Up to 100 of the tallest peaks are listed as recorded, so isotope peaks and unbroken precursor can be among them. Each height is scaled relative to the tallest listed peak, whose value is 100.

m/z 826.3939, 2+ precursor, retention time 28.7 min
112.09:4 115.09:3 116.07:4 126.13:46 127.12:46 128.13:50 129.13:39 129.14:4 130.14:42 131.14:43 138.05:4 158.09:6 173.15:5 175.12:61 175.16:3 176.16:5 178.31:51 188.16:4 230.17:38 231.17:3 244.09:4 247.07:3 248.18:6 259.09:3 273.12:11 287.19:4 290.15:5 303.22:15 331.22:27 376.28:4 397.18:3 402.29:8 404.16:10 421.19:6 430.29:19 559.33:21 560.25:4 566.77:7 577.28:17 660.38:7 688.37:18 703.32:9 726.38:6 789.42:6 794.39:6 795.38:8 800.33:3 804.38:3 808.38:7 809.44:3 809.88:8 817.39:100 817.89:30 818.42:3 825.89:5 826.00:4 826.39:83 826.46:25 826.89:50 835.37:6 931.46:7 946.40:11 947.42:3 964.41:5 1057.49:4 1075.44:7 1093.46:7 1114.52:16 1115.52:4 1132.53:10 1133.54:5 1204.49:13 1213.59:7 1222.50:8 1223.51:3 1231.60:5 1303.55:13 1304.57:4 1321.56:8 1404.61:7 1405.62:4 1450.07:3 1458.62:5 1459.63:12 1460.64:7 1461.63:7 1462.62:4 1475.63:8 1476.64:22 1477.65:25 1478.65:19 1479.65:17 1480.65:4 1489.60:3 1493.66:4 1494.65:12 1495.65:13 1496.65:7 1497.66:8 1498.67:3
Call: [TMT6plex]-TVEEENQGVM[Oxidation]DR
Match probability: 99%
Formula: C63[13C]4H111N18[15N]O27S; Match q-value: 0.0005; Precursor neutral mass: 1650.773 Da; Residues the ladder does not order: Q7-M10
Ion assignments: 817.39 (prec-H2O(2+)); 826.39 (prec(2+)); 175.12 (y1); 128.13 (reporter); 826.89 (prec(2+) M+1); 127.12 (reporter); 126.13 (reporter); 131.14 (reporter); 130.14 (reporter); 129.13 (reporter); 230.17 (tag ion); 817.89 (prec-H2O(2+) M+1); 331.22 (b1); 559.33 (b3); 430.29 (b2); 688.37 (b4); 303.22 (a1); 1303.55 (y11-H2O); 1204.49 (y10-H2O); 273.12 (y2-NH3); 946.40 (y8-H2O); 703.32 (y6-H2O); 1222.50 (y10); 1321.56 (y11); 402.29 (a2); 1093.46 (y9); 1075.44 (y9-H2O); 660.38 (a4); 931.46 (b6); 835.37 (y7); 158.09 (y1-NH3); 794.39 (prec-CH4SO(2+)); 290.15 (y2); 964.41 (y8); 244.09 (internal-EN); 129.14 (reporter); 112.09 (R-NH3 immonium); 1223.51 (y10 M+1); 259.09 (internal-EE); 231.17 (tag ion M+1)

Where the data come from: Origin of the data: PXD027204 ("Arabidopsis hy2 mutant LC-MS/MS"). The material is from Arabidopsis thaliana. The sample: strain: Col-4; material: seedlings; genotype: wild type; medium: half-strength Murashige and Skoog, 1% sucrose, agar; fraction: 5. The sample was digested using trypsin. Instrument used: Orbitrap Fusion Lumos. Fragmentation used: HCD.